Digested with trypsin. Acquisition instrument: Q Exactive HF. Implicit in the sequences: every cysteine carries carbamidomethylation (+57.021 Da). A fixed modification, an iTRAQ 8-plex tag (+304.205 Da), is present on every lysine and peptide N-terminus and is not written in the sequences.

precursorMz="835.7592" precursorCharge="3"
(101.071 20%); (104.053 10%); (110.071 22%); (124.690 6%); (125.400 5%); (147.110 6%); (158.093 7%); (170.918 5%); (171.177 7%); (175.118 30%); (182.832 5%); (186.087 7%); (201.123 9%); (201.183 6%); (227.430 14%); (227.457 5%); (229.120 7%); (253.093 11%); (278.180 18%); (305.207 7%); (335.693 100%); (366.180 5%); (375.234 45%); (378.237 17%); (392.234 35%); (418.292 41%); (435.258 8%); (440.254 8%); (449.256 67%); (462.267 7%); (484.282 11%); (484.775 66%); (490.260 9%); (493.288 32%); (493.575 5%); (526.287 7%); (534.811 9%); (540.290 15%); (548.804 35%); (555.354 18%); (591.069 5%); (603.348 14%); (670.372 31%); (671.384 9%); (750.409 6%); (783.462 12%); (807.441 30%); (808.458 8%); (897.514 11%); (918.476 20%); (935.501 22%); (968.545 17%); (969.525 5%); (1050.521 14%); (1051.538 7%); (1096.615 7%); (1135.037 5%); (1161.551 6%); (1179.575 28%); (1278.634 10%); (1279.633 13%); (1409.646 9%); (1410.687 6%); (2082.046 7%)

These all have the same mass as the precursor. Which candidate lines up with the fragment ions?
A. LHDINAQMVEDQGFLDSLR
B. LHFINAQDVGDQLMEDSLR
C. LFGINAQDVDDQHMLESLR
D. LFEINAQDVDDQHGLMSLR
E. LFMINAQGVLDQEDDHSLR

Pick A, LHDINAQMVEDQGFLDSLR.

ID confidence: firm
Ions assigned: 335.69 [b(3)++] | 449.26 [b(5)++] | 484.78 [b(6)++] | 375.23 [y(3)] | 418.29 [b(1)] | 548.80 [b(7)++] | 392.23 [b(4)++] | 670.37 [b(3)] | 175.12 [y(1)] | 807.44 [y(7)] | 1179.58 [y(10)] | 110.07 [imm. H] | 935.50 [y(8)] | 101.07 [imm. Q] | 918.48 [y(8)-NH3] | 278.18 [b(2)++] | 555.35 [b(2)] | 968.55 [b(6)] | 540.29 [b(7)-NH3++] | 1050.52 [y(9)] | 603.35 [y(5)] | 1279.63 [y(11) isotope] | 783.46 [b(4)] | 253.09 [int HD] | 897.51 [b(5)] | 104.05 [imm. M] | 1278.63 [y(11)] | 201.12 [int SL] | 490.26 [y(4)] | 1409.65 [y(12)] | 440.25 [b(5)-H2O++] | 1096.62 [b(7)] | 186.09 [int NA] | 229.12 [int DI] | 158.09 [y(1)-NH3] | 750.41 [y(6)] | 1161.55 [y(10)-H2O]